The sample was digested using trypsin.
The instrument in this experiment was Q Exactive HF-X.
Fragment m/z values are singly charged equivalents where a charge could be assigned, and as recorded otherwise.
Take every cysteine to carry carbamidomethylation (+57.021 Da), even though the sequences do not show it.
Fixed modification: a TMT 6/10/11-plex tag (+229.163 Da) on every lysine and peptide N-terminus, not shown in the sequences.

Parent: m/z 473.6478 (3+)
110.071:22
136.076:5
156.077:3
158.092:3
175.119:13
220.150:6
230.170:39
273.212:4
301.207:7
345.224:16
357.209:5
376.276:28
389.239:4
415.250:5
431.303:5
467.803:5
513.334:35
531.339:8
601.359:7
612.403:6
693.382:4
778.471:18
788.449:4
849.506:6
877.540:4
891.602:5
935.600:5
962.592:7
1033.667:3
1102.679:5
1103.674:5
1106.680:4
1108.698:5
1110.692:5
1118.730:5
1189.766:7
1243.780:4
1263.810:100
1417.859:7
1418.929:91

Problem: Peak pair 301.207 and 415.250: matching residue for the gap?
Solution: Subtraction gives 114.043, which matches the residue mass of asparagine (N) (114.043).

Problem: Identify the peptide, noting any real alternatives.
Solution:
- ANLASKK (prob. 95%)

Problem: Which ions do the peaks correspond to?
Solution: [(230.170, "cleaved tag"), (273.212, "a1"), (301.207, "b1"), (376.276, "y1"), (415.250, "b2"), (891.602, "y4"), (1118.730, "y6"), (1418.929, "p")]